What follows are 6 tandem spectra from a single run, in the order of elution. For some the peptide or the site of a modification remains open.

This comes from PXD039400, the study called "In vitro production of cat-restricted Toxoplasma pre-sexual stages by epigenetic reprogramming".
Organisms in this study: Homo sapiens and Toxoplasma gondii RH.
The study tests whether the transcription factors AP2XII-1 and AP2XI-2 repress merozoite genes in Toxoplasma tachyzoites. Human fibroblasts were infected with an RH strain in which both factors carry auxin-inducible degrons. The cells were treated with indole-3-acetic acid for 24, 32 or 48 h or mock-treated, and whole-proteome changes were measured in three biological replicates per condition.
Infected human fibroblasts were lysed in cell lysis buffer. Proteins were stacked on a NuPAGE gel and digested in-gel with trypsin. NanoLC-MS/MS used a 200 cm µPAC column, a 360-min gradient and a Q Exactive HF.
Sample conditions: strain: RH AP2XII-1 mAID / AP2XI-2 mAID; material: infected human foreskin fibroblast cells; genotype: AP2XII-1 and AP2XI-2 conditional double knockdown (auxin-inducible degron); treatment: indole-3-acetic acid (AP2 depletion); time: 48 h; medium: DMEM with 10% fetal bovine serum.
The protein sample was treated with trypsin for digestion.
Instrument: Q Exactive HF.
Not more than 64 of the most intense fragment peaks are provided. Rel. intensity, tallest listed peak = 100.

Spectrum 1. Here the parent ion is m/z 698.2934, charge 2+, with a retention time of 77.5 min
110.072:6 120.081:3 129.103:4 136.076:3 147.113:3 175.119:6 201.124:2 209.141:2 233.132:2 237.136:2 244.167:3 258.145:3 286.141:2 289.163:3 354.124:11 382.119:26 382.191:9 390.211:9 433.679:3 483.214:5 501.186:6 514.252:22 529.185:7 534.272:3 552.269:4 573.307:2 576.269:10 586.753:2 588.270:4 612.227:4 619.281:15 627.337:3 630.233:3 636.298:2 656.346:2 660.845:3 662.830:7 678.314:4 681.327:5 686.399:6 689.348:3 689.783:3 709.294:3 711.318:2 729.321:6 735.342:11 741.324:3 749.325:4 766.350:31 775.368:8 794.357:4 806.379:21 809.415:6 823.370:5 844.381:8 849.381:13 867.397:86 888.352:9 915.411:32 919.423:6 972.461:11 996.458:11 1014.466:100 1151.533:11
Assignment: C[Pyro-carbamidomethyl]THFTFNDNTR (favoured)
What each peak is: 110.07 imm. H, 120.08 imm. F, 175.12 y_1, 354.12 a_3, 382.12 b_3, 390.21 y_3, 529.19 b_4, 576.27 y_9(2+), 612.23 b_5-H2O, 619.28 y_5, 630.23 b_5, 689.78 precursor-NH3(2+), 749.33 y_6-NH3, 766.35 y_6, 849.38 y_7-H2O, 867.40 y_7, 996.46 y_8-H2O, 1014.47 y_8, 1151.53 y_9

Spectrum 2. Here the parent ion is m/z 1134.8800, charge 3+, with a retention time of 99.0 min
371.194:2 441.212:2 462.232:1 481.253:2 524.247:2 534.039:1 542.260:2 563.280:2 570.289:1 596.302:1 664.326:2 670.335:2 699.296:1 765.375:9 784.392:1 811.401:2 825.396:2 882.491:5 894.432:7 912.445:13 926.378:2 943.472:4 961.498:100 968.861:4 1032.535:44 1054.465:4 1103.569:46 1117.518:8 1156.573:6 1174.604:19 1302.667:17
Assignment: LEQPQSQTPFPVETGDNTEQAAAPVTTTTEGR isolated at M+2 (favoured) or LEQPQSQTPFPVETGDN[Deamidated]TEQAAAPVTTTTEGR isolated at M+1 (outside chance)
Taxon: Toxoplasma gondii
What each peak is under the best match: 371.19 b_3, 441.21 QPQS internal, 462.23 y_4, 481.25 y_9(2+), 542.26 PQSQT internal, 563.28 y_5, 570.29 PFPVE internal, 596.30 b_5, 664.33 y_6, 765.38 y_7, 811.40 b_7, 894.43 b_8-H2O, 912.45 b_8, 961.50 y_9, 1032.54 y_10, 1103.57 y_11, 1156.57 b_10, 1174.60 y_12, 1302.67 y_13

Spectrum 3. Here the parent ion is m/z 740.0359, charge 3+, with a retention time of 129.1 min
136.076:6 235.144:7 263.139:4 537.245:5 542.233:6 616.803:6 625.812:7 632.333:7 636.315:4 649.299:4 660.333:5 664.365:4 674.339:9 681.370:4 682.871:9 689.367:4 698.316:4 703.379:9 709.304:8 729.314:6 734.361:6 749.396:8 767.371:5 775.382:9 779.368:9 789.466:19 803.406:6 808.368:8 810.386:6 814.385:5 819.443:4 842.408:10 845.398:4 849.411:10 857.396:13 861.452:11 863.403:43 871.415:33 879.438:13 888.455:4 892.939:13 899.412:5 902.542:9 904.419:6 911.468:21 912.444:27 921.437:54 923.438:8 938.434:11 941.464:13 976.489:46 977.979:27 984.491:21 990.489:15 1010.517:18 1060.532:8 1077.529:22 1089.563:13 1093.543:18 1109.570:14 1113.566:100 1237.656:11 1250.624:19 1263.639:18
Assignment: VYIGSFWNHPLQNDENRK isolated at M+1 (probable)
Formula: C100H145N29O29
Explained intensity: 28%
What each peak is: 136.08 imm. Y, 235.14 a_2, 263.14 b_2, 625.81 y_10(2+), 767.37 y_12-NH3(2+), 849.41 y_13(2+), 921.44 y_15(2+), 977.98 y_16(2+), 1113.57 y_9, 1250.62 y_10

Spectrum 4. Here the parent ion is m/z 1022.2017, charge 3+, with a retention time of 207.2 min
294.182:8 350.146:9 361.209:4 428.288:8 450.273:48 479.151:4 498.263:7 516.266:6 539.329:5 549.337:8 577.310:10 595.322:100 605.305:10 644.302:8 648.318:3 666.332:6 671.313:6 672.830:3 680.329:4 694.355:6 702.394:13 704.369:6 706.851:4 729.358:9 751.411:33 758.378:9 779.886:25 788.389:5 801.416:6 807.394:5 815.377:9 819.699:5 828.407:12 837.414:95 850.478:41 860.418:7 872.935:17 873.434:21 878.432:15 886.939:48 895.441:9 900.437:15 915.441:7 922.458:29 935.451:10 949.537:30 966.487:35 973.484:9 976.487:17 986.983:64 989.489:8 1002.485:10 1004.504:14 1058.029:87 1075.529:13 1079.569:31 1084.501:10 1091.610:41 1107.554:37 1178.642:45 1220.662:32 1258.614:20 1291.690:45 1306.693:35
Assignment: LTTAEIEHALVQHDDVAEAAVVGVPHDVK isolated at M+1 (secure)
Formula: C134H215N37O45
Explained intensity: 72%
What each peak is: 350.15 PHD internal, 361.21 y_3, 498.26 y_4, 516.27 b_5, 577.31 y_5-H2O, 595.32 y_5, 751.41 y_7, 758.38 b_7, 779.89 b_14(2+), 828.41 b_15-H2O(2+), 837.41 b_15(2+), 850.48 y_8, 878.43 b_16-NH3(2+), 886.94 b_16(2+), 895.44 b_8, 922.46 b_17(2+), 949.54 y_9, 966.49 b_9, 986.98 b_18(2+), 1058.03 b_20(2+), 1079.57 b_10, 1091.61 y_11, 1107.55 b_21(2+), 1178.64 b_11, 1220.66 y_12, 1291.69 y_13, 1306.69 b_12

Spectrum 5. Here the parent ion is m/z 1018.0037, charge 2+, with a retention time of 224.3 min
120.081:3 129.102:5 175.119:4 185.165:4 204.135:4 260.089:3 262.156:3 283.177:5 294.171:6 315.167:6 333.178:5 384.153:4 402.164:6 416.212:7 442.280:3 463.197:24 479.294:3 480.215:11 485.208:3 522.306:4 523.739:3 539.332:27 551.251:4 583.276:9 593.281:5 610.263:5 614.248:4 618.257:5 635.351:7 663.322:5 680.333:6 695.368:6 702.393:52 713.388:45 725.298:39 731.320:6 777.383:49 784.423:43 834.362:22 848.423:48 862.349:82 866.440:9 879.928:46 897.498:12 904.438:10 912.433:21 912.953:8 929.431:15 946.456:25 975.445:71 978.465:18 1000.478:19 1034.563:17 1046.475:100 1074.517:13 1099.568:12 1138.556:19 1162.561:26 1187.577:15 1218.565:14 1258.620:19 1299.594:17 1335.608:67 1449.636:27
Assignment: VLPFW[Dioxidation]FDHIAPSIM[Oxidation]EGK (outside chance)
What each peak is: 120.08 imm. F, 129.10 y_1-H2O, 185.17 a_2, 204.14 y_2, 315.17 y_3-H2O, 333.18 y_3, 416.21 y_4-CH4SO, 480.22 y_4, 680.33 y_6, 713.39 y_7-CH4SO, 777.38 y_7, 784.42 y_8-CH4SO, 848.42 y_8, 1034.56 y_10-CH4SO, 1074.52 b_8, 1187.58 b_9, 1258.62 b_10

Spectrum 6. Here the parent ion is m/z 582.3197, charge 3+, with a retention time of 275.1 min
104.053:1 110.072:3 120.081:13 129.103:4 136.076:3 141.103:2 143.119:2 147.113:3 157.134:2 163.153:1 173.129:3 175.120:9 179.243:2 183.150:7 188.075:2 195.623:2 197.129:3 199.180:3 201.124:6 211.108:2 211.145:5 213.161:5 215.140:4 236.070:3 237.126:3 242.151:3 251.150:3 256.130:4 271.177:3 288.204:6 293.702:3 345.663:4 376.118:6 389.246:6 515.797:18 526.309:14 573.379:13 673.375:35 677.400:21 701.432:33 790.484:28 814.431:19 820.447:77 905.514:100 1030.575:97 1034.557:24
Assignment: SN[Deamidated]GSLALAPLFFHTLR (probable)
Formula: C81H125N21O22
Explained intensity: 51%
Taxon: Toxoplasma gondii
What each peak is: 110.07 imm. H, 120.08 imm. F, 173.13 SL-CO internal, 175.12 y_1, 183.15 PL-CO internal, 197.13 TL-H2O internal, 201.12 SL internal, 211.15 PL internal, 215.14 TL internal, 271.18 y_2-NH3, 288.20 y_2, 389.25 y_3, 515.80 y_8(2+), 526.31 y_4, 673.38 y_5, 820.45 y_6, 1030.58 y_8